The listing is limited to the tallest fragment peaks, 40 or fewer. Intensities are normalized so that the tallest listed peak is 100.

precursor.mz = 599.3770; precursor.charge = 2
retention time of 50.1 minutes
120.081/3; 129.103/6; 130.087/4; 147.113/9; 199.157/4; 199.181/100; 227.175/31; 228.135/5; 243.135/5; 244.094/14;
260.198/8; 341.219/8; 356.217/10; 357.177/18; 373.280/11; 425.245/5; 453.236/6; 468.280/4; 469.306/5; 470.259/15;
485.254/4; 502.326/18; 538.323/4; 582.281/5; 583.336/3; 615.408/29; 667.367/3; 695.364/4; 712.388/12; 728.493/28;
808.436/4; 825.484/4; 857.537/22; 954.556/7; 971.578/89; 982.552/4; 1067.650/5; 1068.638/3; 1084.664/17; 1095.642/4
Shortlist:
  LLNELIELLK (0.99)
Elemental formula: C56H100N12O16
Calculated monoisotopic mass: 1196.7380 Da
Species: Cellulophaga lytica
Precursor neutral mass: 1196.739 Da
Order taken from the database: none
Matched peaks:
120.081/3 <?>; 129.103/6 <y1-H2O>; 130.087/4 <y1-NH3>; 147.113/9 <y1>; 199.157/4 <?>; 199.181/100 <a2>; 227.175/31 <b2>; 228.135/5 <internal LN>; 243.135/5 <internal EL>; 244.094/14 <internal NE>;
260.198/8 <y2>; 341.219/8 <b3>; 356.217/10 <internal ELI>; 357.177/18 <internal LNE>; 373.280/11 <y3>; 425.245/5 <?>; 453.236/6 <b4-NH3>; 468.280/4 <?>; 469.306/5 <internal LIEL>; 470.259/15 <b4>;
485.254/4 <?>; 502.326/18 <y4>; 538.323/4 <?>; 582.281/5 <?>; 583.336/3 <?>; 615.408/29 <y5>; 667.367/3 <?>; 695.364/4 <?>; 712.388/12 <?>; 728.493/28 <y6>;
808.436/4 <?>; 825.484/4 <?>; 857.537/22 <y7>; 954.556/7 <y8-NH3>; 971.578/89 <y8>; 982.552/4 <?>; 1067.650/5 <?>; 1068.638/3 <?>; 1084.664/17 <y9>; 1095.642/4 <?>

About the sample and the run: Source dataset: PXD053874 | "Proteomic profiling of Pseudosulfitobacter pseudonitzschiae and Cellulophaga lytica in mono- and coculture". Species in the dataset: Cellulophaga lytica and Pseudosulfitobacter pseudonitzschiae. Conditions of this sample: material: cells from agar colonies; medium: RMAR agar (1.2% agar). Digestion was done with trypsin. Instrument: Orbitrap Exploris 480, HCD.